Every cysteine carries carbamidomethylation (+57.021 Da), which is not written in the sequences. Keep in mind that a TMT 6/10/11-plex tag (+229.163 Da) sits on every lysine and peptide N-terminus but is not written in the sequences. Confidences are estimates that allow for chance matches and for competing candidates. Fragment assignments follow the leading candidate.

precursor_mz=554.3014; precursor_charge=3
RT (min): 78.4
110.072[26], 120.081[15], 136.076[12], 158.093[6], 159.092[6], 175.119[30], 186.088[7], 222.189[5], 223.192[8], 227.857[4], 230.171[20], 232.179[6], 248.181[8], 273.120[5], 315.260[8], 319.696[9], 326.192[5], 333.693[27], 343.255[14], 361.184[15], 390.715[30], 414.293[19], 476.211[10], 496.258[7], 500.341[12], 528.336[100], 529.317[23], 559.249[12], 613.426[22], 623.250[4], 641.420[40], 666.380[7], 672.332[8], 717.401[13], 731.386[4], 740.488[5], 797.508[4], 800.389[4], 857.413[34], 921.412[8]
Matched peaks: 528.336 -> b3 | 641.420 -> b4 | 857.413 -> y8-CH4SO | 175.119 -> y1 | 613.426 -> a4 | 230.171 -> intact tag | 414.293 -> b2 | 361.184 -> y3 | 343.255 -> b1 | 559.249 -> y5-CH4SO | 500.341 -> a3 | 476.211 -> y4 | 921.412 -> y8 | 315.260 -> a1 | 672.332 -> y6-CH4SO | 186.088 -> internal AN | 158.093 -> y1-NH3 | 740.488 -> b5 | 273.120 -> y2-NH3 | 623.250 -> y5 | 800.389 -> y7-CH4SO | 797.508 -> b6
Proposed sequence: IANIVGQLM[Oxidation]DADR
Estimated confidence: 0.99
Mods: oxidation on M9
Chemical formula: C67[13C]4H122N19[15N]O23S
Precursor mass error: +0.4 ppm
Share of listed intensity explained: 64%
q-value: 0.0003
From protein: Karst, isoform E (kst, A8JNJ6)
Location: 315-327
Organism: Drosophila melanogaster
Order not shown by the fragments: Q7-L8, A11-D12

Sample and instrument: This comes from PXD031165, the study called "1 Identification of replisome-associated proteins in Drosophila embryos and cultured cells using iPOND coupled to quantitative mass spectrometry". Organism(s): Drosophila melanogaster. The sample: extract: iPOND streptavidin pull-down of EdU-labelled nascent chromatin; multiplexed conditions: EdU pulse and thymidine chase replicates. The peptides come from proteins digested with trypsin. Fragmentation method: HCD.